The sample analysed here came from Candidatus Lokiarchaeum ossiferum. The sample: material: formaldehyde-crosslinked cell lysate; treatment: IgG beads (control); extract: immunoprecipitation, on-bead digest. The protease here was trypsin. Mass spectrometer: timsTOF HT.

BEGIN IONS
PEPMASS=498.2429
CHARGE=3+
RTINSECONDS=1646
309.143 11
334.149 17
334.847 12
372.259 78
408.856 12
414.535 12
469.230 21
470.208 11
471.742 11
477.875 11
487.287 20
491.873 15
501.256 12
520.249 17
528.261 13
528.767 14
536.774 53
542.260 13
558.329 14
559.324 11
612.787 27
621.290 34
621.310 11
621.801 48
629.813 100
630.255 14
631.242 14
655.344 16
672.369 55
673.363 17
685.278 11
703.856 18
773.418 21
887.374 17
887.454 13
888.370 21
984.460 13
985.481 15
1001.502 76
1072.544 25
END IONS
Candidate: SFWANNTNADPKK (99%)
Modifications: none
Molecular formula: C66H97N19O21
Calculated monoisotopic mass: 1491.7106 Da
Matched intensity: 54%
Backbone bonds with an ion: 9 of 12
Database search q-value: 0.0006
Order not shown by the fragments: S1-F2, P11-K13
Peaks accounted for: 372.259 = y3 | 487.287 = y4 | 558.329 = y5 | 672.369 = y6 | 773.418 = y7 | 887.454 = y8 | 1001.502 = y9 | 501.256 = y9^2+ | 1072.544 = y10 | 536.774 = y10^2+ | 629.813 = y11^2+ | 655.344 = y6-NH3 | 528.261 = y10-NH3^2+ | 528.767 = y10-NH3^2+ iso1